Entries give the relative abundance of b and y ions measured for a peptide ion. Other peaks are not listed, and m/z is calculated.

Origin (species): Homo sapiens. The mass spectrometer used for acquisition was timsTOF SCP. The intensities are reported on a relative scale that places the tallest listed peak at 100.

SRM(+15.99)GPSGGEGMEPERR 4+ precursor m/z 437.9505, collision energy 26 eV
279.16	41	y4²⁺
391.18	36	b3
437.71	79	y7²⁺
438.19	72	b9²⁺
448.20	79	b4
502.23	100	y8²⁺
530.75	52	y9²⁺
532.22	44	b11²⁺
557.32	40	y4
559.26	58	y10²⁺
602.77	74	y11²⁺
645.27	53	b13²⁺
686.36	33	y5
874.42	35	y7

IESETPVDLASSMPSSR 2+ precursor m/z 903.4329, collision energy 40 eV
243.13	15	b2
330.17	32	b3
446.24	68	y4
459.21	43	b4
560.26	100	b5
577.28	55	y5
664.31	74	y6
751.34	91	y7
756.38	50	b7
822.38	72	y8
871.40	18	b8
935.46	24	y9
1050.49	39	y10
1055.53	67	b10
1149.56	21	y11
1246.61	79	y12
1563.73	35	y15

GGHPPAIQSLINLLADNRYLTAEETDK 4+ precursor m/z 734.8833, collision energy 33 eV
423.22	100	b9²⁺
479.76	88	b10²⁺
517.25	38	b6
649.86	44	b13²⁺
670.33	51	y11²⁺
692.31	52	y6
741.92	62	b15²⁺
758.39	55	b8
763.36	85	y13²⁺
793.36	56	y7
819.90	46	y14²⁺
845.43	35	b9
876.44	84	y15²⁺
933.47	87	y16²⁺
958.51	38	b10
1071.59	38	b11

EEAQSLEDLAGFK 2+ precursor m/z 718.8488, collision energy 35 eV
259.09	26	b2
294.18	33	y2
330.13	45	b3
351.20	50	y3
422.24	66	y4
458.19	53	b4
535.32	44	y5
545.22	25	b5
650.35	44	y6
658.30	30	b6
779.39	100	y7
787.35	12	b7
892.48	21	y8
902.37	12	b8
979.51	96	y9
1015.46	30	b9
1086.49	10	b10
1107.57	49	y10
1178.61	28	y11

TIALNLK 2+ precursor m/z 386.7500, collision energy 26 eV
260.20	100	y2
286.18	55	b3
374.24	59	y3
487.32	55	y4
558.36	94	y5
671.45	80	y6

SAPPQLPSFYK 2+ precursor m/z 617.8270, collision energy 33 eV
310.18	100	y2
457.24	80	y3
481.24	55	b5
641.33	72	y5
754.41	68	y6
882.47	30	y7
925.48	38	b9
979.52	63	y8
1076.58	20	y9

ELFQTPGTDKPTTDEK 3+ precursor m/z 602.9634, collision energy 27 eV
243.13	95	b2
276.16	68	y2
409.72	57	y7²⁺
467.23	89	y8²⁺
492.23	100	y4
546.26	91	y10²⁺
594.79	75	y11²⁺
645.31	99	y12²⁺
709.34	68	y13²⁺
766.37	81	b14²⁺
782.88	71	y14²⁺
839.42	60	y15²⁺

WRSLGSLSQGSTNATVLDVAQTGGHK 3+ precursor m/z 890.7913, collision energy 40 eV
630.82	100	b12²⁺
648.85	42	y13²⁺
687.84	52	b13²⁺
797.43	89	y8
823.42	13	b16²⁺
892.45	56	y18²⁺
1242.64	25	y25²⁺
1260.63	35	b12
1296.69	31	y13
1374.68	30	b13
1410.73	12	y14

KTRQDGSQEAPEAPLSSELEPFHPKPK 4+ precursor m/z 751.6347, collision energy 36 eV
372.26	58	y3
386.25	41	b3
425.75	79	y7²⁺
451.23	74	b8²⁺
469.31	67	y4
515.75	92	b9²⁺
551.27	100	b10²⁺
629.34	97	b5
654.85	91	y11²⁺
664.32	99	b12²⁺
698.37	47	y12²⁺
699.83	74	b13²⁺
803.44	81	y14²⁺
850.49	16	y7
891.93	73	b17²⁺
952.00	54	y17²⁺
979.54	30	y8
1013.00	78	b19²⁺
1030.49	8	b9
1101.53	15	b10
1199.58	61	b22²⁺
1438.21	7	y26²⁺

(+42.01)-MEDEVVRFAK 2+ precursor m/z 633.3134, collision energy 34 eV
218.15	56	y2
303.10	26	b2
365.22	43	y3
418.13	66	b3
521.32	50	y4
547.17	52	b4
620.39	88	y5
646.24	22	b5
719.46	100	y6
745.31	17	b6
848.50	41	y7
901.41	42	b7
963.53	55	y8
1048.48	24	b8
1092.57	41	y9
1119.51	17	b9

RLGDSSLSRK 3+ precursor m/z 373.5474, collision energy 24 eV
252.17	12	y4²⁺
270.19	17	b2
295.68	17	y5²⁺
303.21	10	y2
327.21	19	b3
339.20	13	y6²⁺
390.25	100	y3
425.22	9	y8²⁺
442.24	10	b4
486.76	12	b9²⁺
503.33	51	y4
529.27	35	b5
590.36	15	y5
616.30	38	b6
677.39	10	y6
729.39	14	b7
849.44	11	y8
962.53	6	y9

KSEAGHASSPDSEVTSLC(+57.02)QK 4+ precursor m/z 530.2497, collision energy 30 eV
368.69	100	y6²⁺
428.20	46	b9²⁺
435.20	50	y3
548.29	49	y4
635.32	63	y5
719.33	77	y13²⁺
736.37	64	y6
855.40	69	b9

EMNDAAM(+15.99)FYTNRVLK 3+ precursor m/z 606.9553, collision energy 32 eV
260.20	29	y2
490.16	21	b4
515.37	18	y4
520.80	50	y8²⁺
561.20	40	b5
594.32	53	y9²⁺
629.41	43	y5
629.83	37	y10²⁺
632.23	39	b6
665.35	100	y11²⁺
722.87	48	y12²⁺
730.46	31	y6
779.89	65	y13²⁺
845.41	38	y14²⁺
893.52	23	y7
1040.59	48	y8

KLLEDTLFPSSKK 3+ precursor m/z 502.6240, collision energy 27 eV
273.67	100	y5²⁺
355.27	47	b3
362.24	30	y3
449.27	44	y4
454.27	41	y8²⁺
546.32	54	y5
599.34	29	b5
693.39	73	y6
700.39	73	b6
806.48	17	y7
813.47	94	b7
960.54	36	b8